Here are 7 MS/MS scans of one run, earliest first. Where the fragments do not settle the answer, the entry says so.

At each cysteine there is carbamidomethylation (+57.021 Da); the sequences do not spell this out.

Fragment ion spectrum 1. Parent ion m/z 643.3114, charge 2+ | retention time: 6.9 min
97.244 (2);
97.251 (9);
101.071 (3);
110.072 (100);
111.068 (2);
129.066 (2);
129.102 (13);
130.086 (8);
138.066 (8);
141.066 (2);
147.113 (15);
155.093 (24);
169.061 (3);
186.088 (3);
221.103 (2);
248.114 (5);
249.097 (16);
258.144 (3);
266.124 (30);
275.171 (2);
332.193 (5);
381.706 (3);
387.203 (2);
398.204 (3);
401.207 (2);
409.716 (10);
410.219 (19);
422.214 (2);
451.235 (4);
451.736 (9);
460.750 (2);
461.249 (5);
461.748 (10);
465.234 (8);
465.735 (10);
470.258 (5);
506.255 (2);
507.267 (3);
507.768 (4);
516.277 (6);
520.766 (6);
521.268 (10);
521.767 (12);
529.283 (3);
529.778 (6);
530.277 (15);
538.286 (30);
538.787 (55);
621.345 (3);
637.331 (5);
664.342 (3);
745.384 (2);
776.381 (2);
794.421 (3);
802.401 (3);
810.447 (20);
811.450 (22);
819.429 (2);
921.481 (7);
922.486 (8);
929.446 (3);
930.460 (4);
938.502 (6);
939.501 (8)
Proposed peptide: not identified

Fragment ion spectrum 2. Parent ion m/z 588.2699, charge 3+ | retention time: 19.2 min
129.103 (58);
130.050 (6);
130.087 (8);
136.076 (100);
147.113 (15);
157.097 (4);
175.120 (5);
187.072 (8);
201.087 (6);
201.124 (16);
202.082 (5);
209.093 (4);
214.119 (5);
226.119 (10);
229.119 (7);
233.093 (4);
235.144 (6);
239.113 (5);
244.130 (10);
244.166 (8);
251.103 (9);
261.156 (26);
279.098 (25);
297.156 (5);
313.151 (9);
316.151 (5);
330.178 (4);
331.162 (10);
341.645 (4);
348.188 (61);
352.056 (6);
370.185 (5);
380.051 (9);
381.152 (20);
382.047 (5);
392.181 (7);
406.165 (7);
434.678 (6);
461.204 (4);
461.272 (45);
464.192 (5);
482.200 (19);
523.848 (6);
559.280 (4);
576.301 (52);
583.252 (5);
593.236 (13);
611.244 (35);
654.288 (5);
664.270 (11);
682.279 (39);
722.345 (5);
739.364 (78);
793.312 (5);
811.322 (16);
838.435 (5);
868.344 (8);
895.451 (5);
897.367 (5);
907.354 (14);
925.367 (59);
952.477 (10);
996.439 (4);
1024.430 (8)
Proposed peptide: no reliable match

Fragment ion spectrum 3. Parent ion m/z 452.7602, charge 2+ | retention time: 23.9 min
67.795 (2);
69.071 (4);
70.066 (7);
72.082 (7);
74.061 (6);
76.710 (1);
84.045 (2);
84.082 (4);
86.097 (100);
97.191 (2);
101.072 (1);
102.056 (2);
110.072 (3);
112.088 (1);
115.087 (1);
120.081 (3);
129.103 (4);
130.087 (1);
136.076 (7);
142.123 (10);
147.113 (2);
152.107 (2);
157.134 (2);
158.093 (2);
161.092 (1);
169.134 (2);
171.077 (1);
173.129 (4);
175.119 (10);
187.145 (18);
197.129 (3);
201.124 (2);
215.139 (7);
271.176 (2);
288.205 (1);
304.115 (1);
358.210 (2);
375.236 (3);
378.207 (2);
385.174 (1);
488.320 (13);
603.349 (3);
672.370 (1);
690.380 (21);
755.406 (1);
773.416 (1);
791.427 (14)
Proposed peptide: ITSDLSIR (prob. 99%)
What each peak is:
* 74.061 = imm. T
* 86.097 = imm. L/I
* 112.088 = imm. R-NH3
* 158.093 = y1-NH3
* 173.129 = int(LS-CO)
* 175.119 = y1
* 187.145 = a2
* 197.129 = b2-H2O
* 201.124 = int(LS)
* 215.139 = b2
* 271.176 = y2-NH3
* 288.205 = y2
* 304.115 = int(TSD)
* 358.210 = y3-NH3
* 375.236 = y3
* 488.320 = y4
* 603.349 = y5
* 672.370 = y6-H2O
* 690.380 = y6
* 773.416 = y7-H2O
* 791.427 = y7

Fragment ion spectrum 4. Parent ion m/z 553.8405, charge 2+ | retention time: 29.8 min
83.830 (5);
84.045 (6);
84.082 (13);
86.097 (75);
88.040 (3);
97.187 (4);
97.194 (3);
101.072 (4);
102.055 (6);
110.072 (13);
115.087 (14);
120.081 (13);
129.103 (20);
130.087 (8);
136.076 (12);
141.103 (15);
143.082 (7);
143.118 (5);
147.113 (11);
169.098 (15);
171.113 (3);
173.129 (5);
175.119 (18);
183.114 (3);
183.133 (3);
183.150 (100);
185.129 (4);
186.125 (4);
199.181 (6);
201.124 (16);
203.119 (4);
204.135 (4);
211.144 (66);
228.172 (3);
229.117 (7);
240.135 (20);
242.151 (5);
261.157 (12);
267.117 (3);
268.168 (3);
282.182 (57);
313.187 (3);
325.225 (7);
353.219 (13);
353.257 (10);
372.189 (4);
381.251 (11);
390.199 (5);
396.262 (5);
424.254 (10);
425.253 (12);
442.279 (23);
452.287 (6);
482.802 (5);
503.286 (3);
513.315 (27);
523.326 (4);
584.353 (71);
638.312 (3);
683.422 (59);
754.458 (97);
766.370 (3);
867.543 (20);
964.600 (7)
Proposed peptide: no reliable match

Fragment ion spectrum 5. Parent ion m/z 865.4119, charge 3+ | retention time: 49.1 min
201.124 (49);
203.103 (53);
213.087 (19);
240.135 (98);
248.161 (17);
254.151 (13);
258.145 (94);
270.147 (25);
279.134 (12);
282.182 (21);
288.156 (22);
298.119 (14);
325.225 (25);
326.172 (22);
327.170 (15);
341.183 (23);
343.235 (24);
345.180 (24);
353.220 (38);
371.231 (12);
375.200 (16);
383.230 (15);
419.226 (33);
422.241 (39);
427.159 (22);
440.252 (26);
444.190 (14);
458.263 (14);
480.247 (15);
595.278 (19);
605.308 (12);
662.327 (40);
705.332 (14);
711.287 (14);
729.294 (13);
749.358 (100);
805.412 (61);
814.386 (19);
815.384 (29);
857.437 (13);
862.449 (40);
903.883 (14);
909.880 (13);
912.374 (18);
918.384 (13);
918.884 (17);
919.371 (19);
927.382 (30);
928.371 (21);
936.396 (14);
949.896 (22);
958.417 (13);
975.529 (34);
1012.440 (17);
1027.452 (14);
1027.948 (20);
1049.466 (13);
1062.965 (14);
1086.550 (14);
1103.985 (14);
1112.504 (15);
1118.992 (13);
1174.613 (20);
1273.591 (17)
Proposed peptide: no confident match

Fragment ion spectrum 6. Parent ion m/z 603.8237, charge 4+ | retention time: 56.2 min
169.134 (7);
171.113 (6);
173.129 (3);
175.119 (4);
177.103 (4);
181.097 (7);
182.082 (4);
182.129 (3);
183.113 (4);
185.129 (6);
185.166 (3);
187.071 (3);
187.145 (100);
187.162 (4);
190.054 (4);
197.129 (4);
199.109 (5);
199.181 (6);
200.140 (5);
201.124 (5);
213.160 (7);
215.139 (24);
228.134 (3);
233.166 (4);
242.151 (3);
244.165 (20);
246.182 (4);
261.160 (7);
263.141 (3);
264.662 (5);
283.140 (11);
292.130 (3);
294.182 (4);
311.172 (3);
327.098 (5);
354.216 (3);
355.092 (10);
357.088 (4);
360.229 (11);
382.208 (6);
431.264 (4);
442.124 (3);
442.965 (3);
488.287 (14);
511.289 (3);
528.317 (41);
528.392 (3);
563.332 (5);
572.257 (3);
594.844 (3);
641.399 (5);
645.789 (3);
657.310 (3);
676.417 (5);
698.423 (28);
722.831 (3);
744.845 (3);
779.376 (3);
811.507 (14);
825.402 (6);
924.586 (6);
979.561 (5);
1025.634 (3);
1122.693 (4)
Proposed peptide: no reliable match

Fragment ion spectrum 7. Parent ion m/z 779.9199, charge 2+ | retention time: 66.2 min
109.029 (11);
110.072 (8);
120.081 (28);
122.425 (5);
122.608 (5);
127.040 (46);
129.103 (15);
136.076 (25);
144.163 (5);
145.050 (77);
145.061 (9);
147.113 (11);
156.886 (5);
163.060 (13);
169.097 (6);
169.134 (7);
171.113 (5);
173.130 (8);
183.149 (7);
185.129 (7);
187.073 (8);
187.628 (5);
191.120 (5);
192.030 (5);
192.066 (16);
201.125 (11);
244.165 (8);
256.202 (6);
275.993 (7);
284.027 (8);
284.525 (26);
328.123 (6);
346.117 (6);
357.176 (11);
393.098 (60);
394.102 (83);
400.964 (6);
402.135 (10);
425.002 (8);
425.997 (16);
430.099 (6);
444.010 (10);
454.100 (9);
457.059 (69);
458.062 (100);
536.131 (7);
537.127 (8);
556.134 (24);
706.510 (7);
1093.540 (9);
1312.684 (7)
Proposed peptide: unassigned

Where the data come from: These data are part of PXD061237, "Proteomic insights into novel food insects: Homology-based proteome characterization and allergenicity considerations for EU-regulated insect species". Six edible insect species were profiled by nanoflow LC-MS/MS to build homology-based protein databases and detect allergens. The design compares species rather than treatments. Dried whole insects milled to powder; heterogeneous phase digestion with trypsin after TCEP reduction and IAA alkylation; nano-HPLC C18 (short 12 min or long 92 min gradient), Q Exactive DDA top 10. Conditions of this sample: material: dried whole insect powder. Proteins were proteolysed with trypsin. Instrument used: Q Exactive HF.